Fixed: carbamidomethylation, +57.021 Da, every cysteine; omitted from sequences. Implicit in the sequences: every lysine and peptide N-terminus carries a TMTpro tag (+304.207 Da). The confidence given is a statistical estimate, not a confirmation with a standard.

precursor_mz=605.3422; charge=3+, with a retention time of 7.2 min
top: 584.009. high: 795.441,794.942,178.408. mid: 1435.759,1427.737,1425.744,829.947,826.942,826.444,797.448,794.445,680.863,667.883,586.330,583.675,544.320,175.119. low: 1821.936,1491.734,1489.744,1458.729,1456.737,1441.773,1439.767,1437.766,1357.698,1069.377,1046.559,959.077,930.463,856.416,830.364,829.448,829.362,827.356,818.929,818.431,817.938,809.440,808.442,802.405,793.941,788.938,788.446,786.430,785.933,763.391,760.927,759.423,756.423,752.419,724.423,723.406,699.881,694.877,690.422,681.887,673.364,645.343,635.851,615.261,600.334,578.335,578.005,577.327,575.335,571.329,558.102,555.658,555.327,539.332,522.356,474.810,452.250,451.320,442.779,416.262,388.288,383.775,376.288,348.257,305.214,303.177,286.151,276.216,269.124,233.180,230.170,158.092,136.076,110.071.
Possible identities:
#1 M(ox)KQEEQLQR - high
Formula: C64[13C]14H134N18[15N]4O24S | Theoretical neutral mass: 1813.0013 Da | Precursor error: +1.9 ppm | Explained intensity: 30% | Cleavages seen: 8 of 8 | Neutral mass: 1813.005 Da | Order not shown by the fragments: none
Fragment annotation: 158.092 y1-NH3 | 175.119 y1 | 286.151 y2-NH3 | 303.177 y2 | 305.214 intact tag | 416.262 y3 | 442.779 b2^2 | 452.250 b1 | 544.320 y4 | 571.329 b4^2 | 584.009 p-CH4SO^3 | 635.851 b5^2 | 673.364 y5 | 681.887 y8^2 | 699.881 b6^2 | 756.423 b7^2 | 802.405 y6 | 930.463 y7

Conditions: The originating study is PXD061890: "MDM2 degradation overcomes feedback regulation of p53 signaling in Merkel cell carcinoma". Source species: Homo sapiens. The peptides result from digestion with trypsin. The mass spectrometer used was Orbitrap Fusion Lumos, with HCD as the fragmentation method.